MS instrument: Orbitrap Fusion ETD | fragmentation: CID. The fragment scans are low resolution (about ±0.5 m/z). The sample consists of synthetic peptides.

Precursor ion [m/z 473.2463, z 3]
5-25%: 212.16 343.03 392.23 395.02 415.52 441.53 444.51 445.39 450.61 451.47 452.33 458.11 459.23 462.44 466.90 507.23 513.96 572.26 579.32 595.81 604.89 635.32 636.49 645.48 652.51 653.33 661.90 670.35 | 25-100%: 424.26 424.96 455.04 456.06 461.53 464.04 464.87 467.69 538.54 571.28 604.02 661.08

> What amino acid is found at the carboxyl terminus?
Lysine (K)

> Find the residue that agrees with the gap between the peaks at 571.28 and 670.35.
The spacing comes out at 99.07. That corresponds to valine (V), residue mass 99.07.

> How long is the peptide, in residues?
12 residues.

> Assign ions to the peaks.
| m/z | ion |
|---|---|
| 392.23 | y3 +MNK |
| 507.23 | y4 +D |
| 635.32 | y5 +K |
| 424.26 | y7++ +VL |
| 538.54 | y9++ +LD |
| 604.02 | y10++ +M |
| 661.08 | y11++ +N |
| 212.16 | b2 +PN |
| 571.28 | b5 +MLD |
| 670.35 | b6 +V |
| 513.96 | b9++ +LKD |
| 579.32 | b10++ +M |
| 572.26 | b5 13C |

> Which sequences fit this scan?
{"PNMLDVLKDMNK": "99%"}

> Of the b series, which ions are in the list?
b2, b5, b6, b9 and b10.

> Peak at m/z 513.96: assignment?
m/z 513.96 is identified as b9++, representing the first 9 residues (PNMLDVLKD), charge 2+.

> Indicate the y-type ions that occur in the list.
y3, y4, y5, y7, y9, y10 and y11.